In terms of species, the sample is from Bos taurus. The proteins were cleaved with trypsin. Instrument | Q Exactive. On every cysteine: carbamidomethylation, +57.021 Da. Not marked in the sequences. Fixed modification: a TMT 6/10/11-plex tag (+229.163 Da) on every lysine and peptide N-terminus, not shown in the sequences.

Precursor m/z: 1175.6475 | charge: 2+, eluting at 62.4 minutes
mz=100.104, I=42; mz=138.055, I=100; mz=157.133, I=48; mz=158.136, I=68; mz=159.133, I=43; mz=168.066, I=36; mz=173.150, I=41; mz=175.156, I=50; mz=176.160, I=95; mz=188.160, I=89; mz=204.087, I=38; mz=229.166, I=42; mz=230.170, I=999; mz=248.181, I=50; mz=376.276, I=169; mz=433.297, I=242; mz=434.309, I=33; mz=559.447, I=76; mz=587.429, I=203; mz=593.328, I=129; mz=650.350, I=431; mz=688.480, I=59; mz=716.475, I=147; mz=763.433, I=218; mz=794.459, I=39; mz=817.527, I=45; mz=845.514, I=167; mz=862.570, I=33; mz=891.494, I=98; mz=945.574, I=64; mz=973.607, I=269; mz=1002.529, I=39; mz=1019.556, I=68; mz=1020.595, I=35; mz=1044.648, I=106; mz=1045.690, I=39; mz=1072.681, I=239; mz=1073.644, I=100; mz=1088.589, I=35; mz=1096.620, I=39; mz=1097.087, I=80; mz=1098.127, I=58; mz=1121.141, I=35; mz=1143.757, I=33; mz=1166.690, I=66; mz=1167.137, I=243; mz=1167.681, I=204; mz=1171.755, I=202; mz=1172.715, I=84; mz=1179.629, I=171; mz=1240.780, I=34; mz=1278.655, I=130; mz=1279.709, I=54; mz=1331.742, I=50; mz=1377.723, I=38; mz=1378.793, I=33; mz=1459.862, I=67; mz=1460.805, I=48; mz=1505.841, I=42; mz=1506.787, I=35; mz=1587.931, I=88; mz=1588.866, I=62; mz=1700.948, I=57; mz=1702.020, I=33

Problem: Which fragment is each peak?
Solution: 376.28 y1 +K, 433.30 y2 +G, 593.33 y3 +C, 650.35 y4 +G, 763.43 y5 +L, 891.49 y6 +Q, 1019.56 y7 +Q, 1278.66 y9 +VC, 1377.72 y10 +V, 587.43 b1 +K, 716.48 b2 +E, 845.51 b3 +E, 1331.74 b7, 1700.95 b10 +QQL, 1002.53 y7-NH3, 688.48 a2, 817.53 a3, 1167.14 precursor-NH3++, 230.17 whole tag

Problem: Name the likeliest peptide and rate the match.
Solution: KEEQVVCQQLGCGK - very strong

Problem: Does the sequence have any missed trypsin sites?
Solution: 1, on the C-terminal side of K1.

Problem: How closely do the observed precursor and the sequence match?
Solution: Calculated m/z: 1175.6449; error: +2.2 ppm.